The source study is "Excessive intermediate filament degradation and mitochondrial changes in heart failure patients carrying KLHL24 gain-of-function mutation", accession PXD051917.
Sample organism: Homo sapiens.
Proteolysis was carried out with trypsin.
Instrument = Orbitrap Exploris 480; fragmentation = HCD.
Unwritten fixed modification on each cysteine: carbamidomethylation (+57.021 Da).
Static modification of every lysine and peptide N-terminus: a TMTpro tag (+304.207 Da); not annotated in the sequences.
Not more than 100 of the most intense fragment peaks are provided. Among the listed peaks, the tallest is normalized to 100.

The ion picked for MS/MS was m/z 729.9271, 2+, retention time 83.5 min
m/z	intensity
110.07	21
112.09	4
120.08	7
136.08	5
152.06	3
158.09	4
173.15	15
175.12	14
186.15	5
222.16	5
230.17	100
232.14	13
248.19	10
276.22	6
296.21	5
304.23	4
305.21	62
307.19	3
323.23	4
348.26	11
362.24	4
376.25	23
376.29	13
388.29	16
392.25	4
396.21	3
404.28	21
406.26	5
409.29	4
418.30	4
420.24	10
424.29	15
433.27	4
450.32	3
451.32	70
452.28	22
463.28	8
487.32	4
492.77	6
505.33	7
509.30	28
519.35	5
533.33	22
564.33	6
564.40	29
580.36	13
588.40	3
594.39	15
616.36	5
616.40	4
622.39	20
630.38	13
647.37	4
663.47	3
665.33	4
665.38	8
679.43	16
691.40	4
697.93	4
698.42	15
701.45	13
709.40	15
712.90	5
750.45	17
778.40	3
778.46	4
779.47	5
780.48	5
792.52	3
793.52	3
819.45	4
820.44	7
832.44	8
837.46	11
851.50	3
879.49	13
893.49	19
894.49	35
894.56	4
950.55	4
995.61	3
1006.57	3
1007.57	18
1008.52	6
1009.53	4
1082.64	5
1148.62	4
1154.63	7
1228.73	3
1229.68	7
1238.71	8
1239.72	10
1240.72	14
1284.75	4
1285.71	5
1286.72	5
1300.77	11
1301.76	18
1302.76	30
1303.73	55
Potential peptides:
#1 FGIQEEK - near certain
Modifications: only the fixed ones
Matched intensity: 30%
Backbone bonds with an ion: 6 of 6
Protein: WASH complex subunit 4 (WASHC4, Q2M389)
Position in protein: 234-240
Taxon: Homo sapiens
Neutral mass: 1457.840 Da
Assigned peaks: y1 at 451.32, y2 at 580.36, y3 at 709.40, y4 at 837.46, y5 at 950.55, y6 at 1007.57, b1 at 452.28, b2 at 509.30, b3 at 622.39, b4 at 750.45, b5 at 879.49, y3-H2O at 691.40, y4-H2O at 819.45, y4-NH3 at 820.44, a1 at 424.29, a3 at 594.39, a5 at 851.50, imm F at 120.08, whole tag at 305.21
Likely also present: ASTTLDIK [z=2] - b2 at 463.28, b3 at 564.33, y2 at 564.40, b4 at 665.38, y3 at 679.43, b5 at 778.46, y4 at 792.52, b6 at 893.49, b7 at 1006.57